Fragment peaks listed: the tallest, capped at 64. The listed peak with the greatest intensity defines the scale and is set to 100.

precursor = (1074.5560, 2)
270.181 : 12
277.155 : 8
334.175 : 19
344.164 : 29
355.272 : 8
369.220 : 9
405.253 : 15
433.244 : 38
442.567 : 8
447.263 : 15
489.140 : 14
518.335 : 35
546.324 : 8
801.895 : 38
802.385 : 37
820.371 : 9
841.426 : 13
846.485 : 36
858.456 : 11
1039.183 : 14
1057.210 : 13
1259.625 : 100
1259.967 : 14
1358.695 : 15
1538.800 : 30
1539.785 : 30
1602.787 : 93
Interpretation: VGIYLPM(ox)VPEAAVAMLAC(cam)AR
How sure: 90%
PTMs: oxidation on M7 and carbamidomethylation on C18
Molecular formula: C95H158N24O26S3
Monoisotopic mass: 2147.0941 Da
Mass error: +1.5 ppm
Matched intensity: 63%
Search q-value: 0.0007
Neutral mass: 2147.097 Da
Order taken from the database: V1-I3, P6-M7, P9-R20
Explained peaks: {"270.181": "b3", "277.155": "int. IY", "334.175": "int. GIY", "344.164": "int. PM(ox)V", "405.253": "a4", "433.244": "b4", "447.263": "int. GIYL", "518.335": "a5", "546.324": "b5", "801.895": "y15(2+)", "1259.625": "y12", "1358.695": "y13", "1602.787": "y15"}

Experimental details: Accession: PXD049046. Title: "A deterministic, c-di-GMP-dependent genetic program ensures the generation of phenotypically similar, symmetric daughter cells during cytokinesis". The sample derives from Myxococcus xanthus. The sample was digested using trypsin. Setup: Orbitrap Exploris 480, HCD.